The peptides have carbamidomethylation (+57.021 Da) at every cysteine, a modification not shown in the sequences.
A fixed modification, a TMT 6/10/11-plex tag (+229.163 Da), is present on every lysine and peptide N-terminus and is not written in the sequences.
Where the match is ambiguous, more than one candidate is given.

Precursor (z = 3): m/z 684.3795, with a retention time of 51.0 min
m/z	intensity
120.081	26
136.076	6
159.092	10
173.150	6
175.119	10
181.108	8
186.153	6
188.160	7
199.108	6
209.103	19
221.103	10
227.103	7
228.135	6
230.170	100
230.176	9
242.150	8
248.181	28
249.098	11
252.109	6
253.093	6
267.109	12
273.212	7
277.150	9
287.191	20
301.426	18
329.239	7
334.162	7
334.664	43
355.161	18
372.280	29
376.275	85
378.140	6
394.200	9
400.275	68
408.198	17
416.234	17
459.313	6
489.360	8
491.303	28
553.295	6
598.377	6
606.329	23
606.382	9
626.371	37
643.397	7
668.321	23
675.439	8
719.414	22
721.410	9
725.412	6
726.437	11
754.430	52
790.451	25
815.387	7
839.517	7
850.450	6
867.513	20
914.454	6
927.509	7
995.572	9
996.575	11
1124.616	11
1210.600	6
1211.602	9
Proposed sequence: GLPEQLQEHAIDDK (99%)
Elemental formula: C84[13C]8H149N21[15N]2O29
Share of listed intensity explained: 62%
Cleavages seen: 12 of 13
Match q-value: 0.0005
From protein: Scaffold attachment factor B1 (Safb, D3YXK2)
Protein's organism: Mus musculus
Neutral mass: 2050.117 Da
Matched peaks:
ion	m/z
int. HA-CO	181.108
int. PE-CO	199.108
int. HA	209.103
int. PE	227.103
cleaved tag	230.170
int. QL	242.150
int. EH-H2O	249.098
int. EH	267.109
b1	287.191
int. PEQ	355.161
a2	372.280
y1	376.275
b2	400.275
y2	491.303
a4	598.377
y3	606.329
b4	626.371
y4	719.414
a5	726.437
b5	754.430
y5	790.451
a6	839.517
b6	867.513
y6	927.509
b7	995.572
b8	1124.616

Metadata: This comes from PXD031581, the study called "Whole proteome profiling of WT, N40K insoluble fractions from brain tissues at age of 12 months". The material is from Mus musculus. Recorded for this sample: run type: fraction series; material: hippocampus; time: 12 months of age; extract: RIPA-insoluble fraction (8 M urea, 2% SDS); tmt mix: wild type and N40K transgenic; fraction: 32. Proteins were proteolysed with trypsin. Instrument = Q Exactive HF; fragmentation = HCD.